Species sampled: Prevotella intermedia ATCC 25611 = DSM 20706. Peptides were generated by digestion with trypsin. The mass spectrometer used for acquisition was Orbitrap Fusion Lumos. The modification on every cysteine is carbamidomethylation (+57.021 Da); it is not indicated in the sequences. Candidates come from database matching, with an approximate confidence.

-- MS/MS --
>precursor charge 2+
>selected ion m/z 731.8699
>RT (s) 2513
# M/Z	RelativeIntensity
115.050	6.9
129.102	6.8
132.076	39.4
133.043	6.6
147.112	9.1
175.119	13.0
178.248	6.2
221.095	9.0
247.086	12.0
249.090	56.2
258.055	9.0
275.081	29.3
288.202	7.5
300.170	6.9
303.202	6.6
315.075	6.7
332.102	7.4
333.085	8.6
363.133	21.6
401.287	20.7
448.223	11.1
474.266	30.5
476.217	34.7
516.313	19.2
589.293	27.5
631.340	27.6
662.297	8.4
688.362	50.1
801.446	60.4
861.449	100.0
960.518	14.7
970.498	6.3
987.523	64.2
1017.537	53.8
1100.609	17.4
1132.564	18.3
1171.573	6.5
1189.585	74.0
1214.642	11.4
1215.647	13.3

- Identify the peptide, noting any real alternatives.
  - M[Oxidation]TNLWIVDGNGVK, high

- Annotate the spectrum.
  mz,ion
129.10,y1-H2O
147.11,y1
221.10,a2
249.09,b2
300.17,internal LW
303.20,y3
363.13,b3
448.22,a4
474.27,y5
476.22,b4
589.29,y6
662.30,b5
688.36,y7
801.45,y8
970.50,y9-NH3
987.52,y9
1100.61,y10
1214.64,y11
1215.65,y11 M+1
Probable second peptide in the scan: NCGDGVMVDDIIR, charge 2, m/z 732.33; its peaks: y1 175.12, b2 275.08, y2 288.20, b3 332.10, y3 401.29, y4 516.31, y5 631.34, y7 861.45, y8 960.52, y9 1017.54, y10 1132.56, y11 1189.59